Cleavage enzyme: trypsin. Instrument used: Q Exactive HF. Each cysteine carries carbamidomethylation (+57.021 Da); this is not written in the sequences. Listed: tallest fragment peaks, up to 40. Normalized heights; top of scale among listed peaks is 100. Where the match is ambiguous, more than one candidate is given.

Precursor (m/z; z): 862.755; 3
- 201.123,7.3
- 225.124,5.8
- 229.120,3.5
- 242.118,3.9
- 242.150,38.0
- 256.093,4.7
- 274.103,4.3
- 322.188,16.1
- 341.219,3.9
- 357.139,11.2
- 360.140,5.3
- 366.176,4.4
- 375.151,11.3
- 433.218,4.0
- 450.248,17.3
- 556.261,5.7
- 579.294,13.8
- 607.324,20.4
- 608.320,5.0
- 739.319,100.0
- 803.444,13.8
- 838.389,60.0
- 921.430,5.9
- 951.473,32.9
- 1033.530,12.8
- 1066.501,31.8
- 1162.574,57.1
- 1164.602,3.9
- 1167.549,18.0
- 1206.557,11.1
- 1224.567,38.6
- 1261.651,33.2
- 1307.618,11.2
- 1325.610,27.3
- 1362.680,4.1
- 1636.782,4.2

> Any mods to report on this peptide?
No, nothing to report.

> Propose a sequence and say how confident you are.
{"LQVEHPVTEEVTGTDLVCEQFR": "99%"}

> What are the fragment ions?
201.123,internal VT
225.124,b2-17
229.120,internal VE
242.150,b2
256.093,internal GTD-18
274.103,internal GTD
322.188,y2
341.219,b3
360.140,internal TEE
366.176,internal VEH
375.151,internal TGTD
433.218,y3-17
450.248,y3
556.261,internal PVTEE
579.294,y4
607.324,b5
739.319,y5
803.444,b7
838.389,y6
951.473,y7
1033.530,b9
1066.501,y8
1162.574,b10
1167.549,y9
1224.567,y10
1261.651,b11
1307.618,y11-18
1325.610,y11
1362.680,b12

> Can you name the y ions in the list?
y2, y3, y4, y5, y6, y7, y8, y9, y10 and y11.